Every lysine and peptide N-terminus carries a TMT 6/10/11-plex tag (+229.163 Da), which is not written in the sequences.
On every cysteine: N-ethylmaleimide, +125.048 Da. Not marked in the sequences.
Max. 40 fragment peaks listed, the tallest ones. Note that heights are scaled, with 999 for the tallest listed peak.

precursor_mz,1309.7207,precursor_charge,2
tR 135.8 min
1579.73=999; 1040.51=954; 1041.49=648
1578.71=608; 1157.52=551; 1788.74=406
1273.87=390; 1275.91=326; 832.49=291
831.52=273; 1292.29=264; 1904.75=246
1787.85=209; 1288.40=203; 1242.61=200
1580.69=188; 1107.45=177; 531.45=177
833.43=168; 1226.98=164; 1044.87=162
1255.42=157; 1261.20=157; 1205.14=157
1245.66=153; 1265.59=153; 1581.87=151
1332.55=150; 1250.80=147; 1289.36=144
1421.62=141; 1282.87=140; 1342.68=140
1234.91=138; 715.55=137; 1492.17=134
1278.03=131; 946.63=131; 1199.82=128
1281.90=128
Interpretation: LSTPSPLDGTFCVDSIAALK
Chance of being right: 0.90
Modifications: only the fixed ones; Explained intensity: 36%; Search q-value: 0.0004; From protein: Three-prime repair exonuclease 1 (Trex1, Q91XB0); Position in protein: 141-160; Organism: Mus musculus; Observed mass: 2617.427 Da; Stretches of unproven order: L1-T3, P4-S5, P6-D8, G9-F11, C12-V13, S15-K20
Fragment matches: b3 531.45, b5 715.55, y6 831.52, y7 946.63, b8 1040.51, b8 isotope 1041.49, y17++ 1044.87, y9 1273.87, y12 1578.71, b14 1787.85

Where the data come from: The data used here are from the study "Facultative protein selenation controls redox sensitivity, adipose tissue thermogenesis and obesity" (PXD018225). Sample organism: Mus musculus. Digest: trypsin. Fragment spectra were generated by CID and measured on LTQ Orbitrap Velos. Fragment tolerance: 0.5 m/z.